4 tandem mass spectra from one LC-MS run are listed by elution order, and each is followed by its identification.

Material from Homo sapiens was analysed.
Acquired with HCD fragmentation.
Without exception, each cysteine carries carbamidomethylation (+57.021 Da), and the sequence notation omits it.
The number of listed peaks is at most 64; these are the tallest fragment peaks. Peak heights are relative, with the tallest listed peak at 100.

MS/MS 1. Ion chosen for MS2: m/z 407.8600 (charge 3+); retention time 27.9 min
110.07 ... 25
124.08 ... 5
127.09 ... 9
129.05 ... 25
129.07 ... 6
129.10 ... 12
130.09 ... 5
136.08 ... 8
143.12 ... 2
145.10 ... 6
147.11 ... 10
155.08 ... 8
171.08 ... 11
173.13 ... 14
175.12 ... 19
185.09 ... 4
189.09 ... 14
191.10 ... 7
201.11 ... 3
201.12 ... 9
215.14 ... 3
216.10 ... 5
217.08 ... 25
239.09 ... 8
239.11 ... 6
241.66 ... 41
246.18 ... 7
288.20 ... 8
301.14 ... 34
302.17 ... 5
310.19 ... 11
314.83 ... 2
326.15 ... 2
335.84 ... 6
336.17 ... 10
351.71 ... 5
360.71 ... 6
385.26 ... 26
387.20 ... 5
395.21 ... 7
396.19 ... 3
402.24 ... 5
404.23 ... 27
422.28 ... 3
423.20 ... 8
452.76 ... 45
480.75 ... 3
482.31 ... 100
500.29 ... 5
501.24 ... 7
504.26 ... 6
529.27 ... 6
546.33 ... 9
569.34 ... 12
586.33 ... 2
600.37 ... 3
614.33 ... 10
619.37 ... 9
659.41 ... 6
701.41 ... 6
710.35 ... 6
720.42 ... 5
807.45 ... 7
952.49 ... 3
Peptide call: (ac)-DCPSTHPPIR 90%
Assignments: {"110.07": "imm. H", "171.08": "int(ST-H2O)", "175.12": "y1+", "185.09": "int(PS)", "189.09": "int(ST)", "239.11": "int(TH)", "241.66": "y4++", "288.20": "y2+", "302.17": "y8+++", "310.19": "y5++", "326.15": "int(STH)", "336.17": "int(THP)", "351.71": "y6-H2O++", "360.71": "y6++", "385.26": "y3+", "404.23": "y7++", "423.20": "int(PSTH)", "452.76": "y8++", "482.31": "y4+", "619.37": "y5+", "720.42": "y6+", "807.45": "y7+"}

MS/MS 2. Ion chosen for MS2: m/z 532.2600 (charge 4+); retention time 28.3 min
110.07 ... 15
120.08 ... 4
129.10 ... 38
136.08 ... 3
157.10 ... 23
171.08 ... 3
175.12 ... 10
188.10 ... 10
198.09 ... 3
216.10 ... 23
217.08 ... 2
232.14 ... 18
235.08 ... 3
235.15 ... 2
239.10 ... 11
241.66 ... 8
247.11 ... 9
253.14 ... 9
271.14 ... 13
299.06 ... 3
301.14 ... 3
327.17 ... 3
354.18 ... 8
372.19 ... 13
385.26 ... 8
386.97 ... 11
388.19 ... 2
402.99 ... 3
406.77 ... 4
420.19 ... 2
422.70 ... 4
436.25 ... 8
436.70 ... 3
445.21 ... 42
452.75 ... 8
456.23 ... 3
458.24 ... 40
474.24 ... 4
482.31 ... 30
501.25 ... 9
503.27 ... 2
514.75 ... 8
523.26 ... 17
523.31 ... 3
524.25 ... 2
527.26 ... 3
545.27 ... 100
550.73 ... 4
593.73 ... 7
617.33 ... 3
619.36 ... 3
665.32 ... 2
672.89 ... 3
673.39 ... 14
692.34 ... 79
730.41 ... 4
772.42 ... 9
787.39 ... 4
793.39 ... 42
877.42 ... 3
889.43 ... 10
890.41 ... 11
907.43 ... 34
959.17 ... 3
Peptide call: (ac)-LTRSEYDRGVNTFSPEGR 90%
Assignments: {"120.08": "imm. F", "129.10": "int(GV-CO)", "136.08": "imm. Y", "157.10": "int(GV)", "175.12": "y1+", "188.10": "int(NT-CO)", "198.09": "int(NT-H2O)", "216.10": "int(NT)", "217.08": "int(SE)", "232.14": "y2+", "271.14": "int(GVN)", "372.19": "int(GVNT)", "385.26": "a3+", "388.19": "y7-H2O++", "458.24": "y4+", "523.26": "b8-H2O++", "527.26": "y5-H2O+", "545.27": "y5+", "692.34": "y6+", "793.39": "y7+", "889.43": "y8-H2O+"}

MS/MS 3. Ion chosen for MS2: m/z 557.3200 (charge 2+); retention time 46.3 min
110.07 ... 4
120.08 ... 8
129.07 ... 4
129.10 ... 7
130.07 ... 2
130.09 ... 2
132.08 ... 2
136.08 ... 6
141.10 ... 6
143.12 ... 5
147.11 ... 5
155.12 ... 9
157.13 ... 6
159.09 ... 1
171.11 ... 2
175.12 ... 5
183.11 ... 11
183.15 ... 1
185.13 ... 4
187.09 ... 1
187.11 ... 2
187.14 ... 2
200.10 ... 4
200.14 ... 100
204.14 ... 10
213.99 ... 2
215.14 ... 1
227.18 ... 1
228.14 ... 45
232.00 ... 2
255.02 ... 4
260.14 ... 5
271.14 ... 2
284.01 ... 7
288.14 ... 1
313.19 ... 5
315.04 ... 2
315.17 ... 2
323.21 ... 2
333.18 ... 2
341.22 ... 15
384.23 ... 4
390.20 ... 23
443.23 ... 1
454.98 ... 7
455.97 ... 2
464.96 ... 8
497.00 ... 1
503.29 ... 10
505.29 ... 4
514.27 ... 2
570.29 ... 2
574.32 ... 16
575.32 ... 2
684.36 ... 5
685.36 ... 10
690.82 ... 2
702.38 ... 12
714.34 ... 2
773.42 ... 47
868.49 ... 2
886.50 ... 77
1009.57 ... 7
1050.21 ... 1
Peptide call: NILAQALGEGK 99%
Assignments: {"129.10": "y1-H2O+", "130.09": "y1-NH3+", "143.12": "int(LG-CO)", "147.11": "y1+", "157.13": "int(LA-CO)", "171.11": "int(LG)", "185.13": "int(LA)", "187.11": "y2-NH3+", "200.10": "int(AQ)", "200.14": "a2+", "204.14": "y2+", "227.18": "int(IL)", "228.14": "b2+", "271.14": "int(AQA)", "313.19": "int(LAQ)", "315.17": "y3-H2O+", "323.21": "b3-H2O+", "333.18": "y3+", "341.22": "b3+", "384.23": "int(LAQA)", "390.20": "y4+", "503.29": "y5+", "574.32": "y6+", "684.36": "y7-H2O+", "685.36": "y7-NH3+", "702.38": "y7+", "773.42": "y8+", "868.49": "y9-H2O+", "886.50": "y9+"}

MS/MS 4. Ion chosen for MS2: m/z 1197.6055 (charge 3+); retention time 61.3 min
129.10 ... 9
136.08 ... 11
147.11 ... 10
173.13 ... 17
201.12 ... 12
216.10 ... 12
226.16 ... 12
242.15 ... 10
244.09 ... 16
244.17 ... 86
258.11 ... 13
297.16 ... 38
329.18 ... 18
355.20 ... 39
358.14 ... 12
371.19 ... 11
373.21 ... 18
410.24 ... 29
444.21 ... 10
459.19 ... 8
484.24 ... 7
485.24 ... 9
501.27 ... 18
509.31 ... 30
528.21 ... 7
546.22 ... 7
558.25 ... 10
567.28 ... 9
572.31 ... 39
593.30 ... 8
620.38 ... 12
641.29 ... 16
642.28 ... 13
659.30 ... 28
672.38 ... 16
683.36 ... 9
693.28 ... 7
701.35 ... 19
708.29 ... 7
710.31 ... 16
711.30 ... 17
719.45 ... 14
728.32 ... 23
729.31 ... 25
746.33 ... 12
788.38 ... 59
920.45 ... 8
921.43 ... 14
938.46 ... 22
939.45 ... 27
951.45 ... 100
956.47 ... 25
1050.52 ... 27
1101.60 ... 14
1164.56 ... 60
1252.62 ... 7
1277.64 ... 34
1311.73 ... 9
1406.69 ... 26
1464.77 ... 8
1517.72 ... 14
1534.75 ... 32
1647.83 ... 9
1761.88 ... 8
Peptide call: SIQDNTSPLPAQLVYTTNIQELNVYSEAQEPK 99%
Assignments: {"129.10": "y1-H2O+", "136.08": "imm. Y", "147.11": "y1+", "173.13": "a2+", "201.12": "b2+", "216.10": "int(NT)", "226.16": "y2-H2O+", "242.15": "int(IQ)", "244.09": "int(QD)", "244.17": "y2+", "258.11": "int(QE)", "297.16": "int(PAQ)", "329.18": "b3+", "355.20": "y3-H2O+", "358.14": "int(QDN)", "371.19": "int(IQE)", "373.21": "y3+", "410.24": "int(LPAQ)", "444.21": "b4+", "459.19": "int(QDNT)", "484.24": "y4-NH3+", "485.24": "int(NIQE)", "501.27": "y4+", "509.31": "int(PAQLV)", "558.25": "b5+", "572.31": "y5+", "620.38": "int(PLPAQL)", "641.29": "b6-H2O+", "642.28": "b6-NH3+", "659.30": "b6+", "672.38": "int(PAQLVY)", "701.35": "y6+", "728.32": "b7-H2O+", "729.31": "b7-NH3+", "746.33": "b7+", "788.38": "y7+", "938.46": "b9-H2O+", "939.45": "b9-NH3+", "951.45": "y8+", "956.47": "b9+", "1050.52": "y9+", "1164.56": "y10+", "1252.62": "b12+", "1277.64": "y11+", "1406.69": "y12+", "1464.77": "b14+", "1517.72": "y13-NH3+", "1534.75": "y13+", "1647.83": "y14+", "1761.88": "y15+"}